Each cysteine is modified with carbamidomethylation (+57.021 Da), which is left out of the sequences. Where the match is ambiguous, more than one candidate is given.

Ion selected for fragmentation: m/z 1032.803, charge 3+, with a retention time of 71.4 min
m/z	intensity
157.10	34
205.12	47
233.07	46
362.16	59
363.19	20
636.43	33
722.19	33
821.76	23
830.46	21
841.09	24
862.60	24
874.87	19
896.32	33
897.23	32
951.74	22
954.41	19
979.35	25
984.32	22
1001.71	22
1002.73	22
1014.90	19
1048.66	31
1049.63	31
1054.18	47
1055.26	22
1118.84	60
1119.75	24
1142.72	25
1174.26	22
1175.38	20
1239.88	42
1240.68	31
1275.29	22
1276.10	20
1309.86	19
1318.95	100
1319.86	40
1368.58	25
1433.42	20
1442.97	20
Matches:
* TMEVSANQEEADDFSPHCPSIDTFLKK: 0.99
Mods: only the fixed ones; Formula: C132H202N34O48S2; Share of listed intensity explained: 57%; Bonds covered: 14 of 26; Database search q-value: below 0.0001; Source protein: Ubiquitin-like domain-containing protein (TGME49_278780, S8ESJ2); Taxon: Toxoplasma gondii; Measured neutral mass: 3095.387 Da; Stretches of unproven order: T1-M2, N7-Q8, E10-A11, D13-S15, P16-C18, S20-D22, T23-K26
Annotated peaks:
1318.95  y23++
1118.84  y19++
362.16  b3
205.12  a2
1054.18  y18++
233.07  b2
1239.88  y21++
636.43  y5
896.32  y15++
722.19  y12++
1048.66  y9
1368.58  y24++
951.74  y8
1275.29  y22++
984.32  b26+++
1442.97  y12
363.19  b3 isotope
1309.86  y23-H2O++
954.41  y16++

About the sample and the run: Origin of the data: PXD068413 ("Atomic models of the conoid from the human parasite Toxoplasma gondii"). Sample organism: Toxoplasma gondii. Digestion of the proteins employed trypsin. These spectra were measured on Orbitrap Eclipse. Fragments were measured at unit resolution, so match them within 0.5 m/z.